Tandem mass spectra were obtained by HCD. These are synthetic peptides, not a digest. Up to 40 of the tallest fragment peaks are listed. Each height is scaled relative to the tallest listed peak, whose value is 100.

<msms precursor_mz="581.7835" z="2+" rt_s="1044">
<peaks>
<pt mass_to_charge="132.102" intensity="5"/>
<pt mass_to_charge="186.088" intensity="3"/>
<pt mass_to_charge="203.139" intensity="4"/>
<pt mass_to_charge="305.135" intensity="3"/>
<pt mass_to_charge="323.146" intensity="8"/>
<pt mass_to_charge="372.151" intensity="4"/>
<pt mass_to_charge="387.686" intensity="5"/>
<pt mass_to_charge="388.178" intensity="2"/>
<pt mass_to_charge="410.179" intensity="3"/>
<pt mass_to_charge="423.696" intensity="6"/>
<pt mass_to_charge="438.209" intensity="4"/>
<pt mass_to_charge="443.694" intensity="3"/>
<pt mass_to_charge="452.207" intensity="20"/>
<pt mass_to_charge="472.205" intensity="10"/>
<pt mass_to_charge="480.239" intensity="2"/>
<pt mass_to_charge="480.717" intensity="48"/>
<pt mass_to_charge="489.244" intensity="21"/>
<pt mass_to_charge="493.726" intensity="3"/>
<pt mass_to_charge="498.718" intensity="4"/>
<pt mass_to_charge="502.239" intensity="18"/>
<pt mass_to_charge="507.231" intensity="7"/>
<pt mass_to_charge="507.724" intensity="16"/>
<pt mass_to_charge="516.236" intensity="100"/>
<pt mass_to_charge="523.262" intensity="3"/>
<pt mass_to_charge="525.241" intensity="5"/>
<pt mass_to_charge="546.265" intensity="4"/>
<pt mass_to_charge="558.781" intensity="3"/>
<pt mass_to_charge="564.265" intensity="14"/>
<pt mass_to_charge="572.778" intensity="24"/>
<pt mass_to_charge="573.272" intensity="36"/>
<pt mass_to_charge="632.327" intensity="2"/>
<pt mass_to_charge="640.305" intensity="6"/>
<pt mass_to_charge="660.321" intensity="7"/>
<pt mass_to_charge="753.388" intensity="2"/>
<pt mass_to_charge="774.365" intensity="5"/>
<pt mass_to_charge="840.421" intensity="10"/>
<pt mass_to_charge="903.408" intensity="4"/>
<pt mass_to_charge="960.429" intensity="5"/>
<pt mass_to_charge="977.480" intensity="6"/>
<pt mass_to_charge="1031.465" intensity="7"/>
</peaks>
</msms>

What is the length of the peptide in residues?
11 residues in total.

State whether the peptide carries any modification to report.
None.

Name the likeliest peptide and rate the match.
ANHSLHNEGAI - 99%

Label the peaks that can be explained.
b10++ at 516.236 | b9++ at 480.717 | prec-NH3++ at 573.272 | prec-H2O++ at 572.778 | y9++ at 489.244 | b8++ at 452.207 | b10-NH3++ at 507.724 | y8+ at 840.421 | b9-NH3++ at 472.205 | b3+ at 323.146 | b6+ at 660.321 | b10+ at 1031.465 | b10-H2O++ at 507.231 | y9+ at 977.480 | y6+ at 640.305 | y1+ at 132.102 | b7++ at 387.686 | b9+ at 960.429 | b7+ at 774.365 | b8+ at 903.408 | y10++ at 546.265 | y2+ at 203.139 | int NEGA at 372.151 | b5+ at 523.262 | b4+ at 410.179 | b2+ at 186.088 | b8-NH3++ at 443.694 | b3-H2O+ at 305.135 | y9-H2O++ at 480.239 | y7+ at 753.388 | a6+ at 632.327

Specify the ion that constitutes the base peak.
The ion at m/z 516.236 is b10++, corresponding to the first 10 residues (ANHSLHNEGA), charge 2+.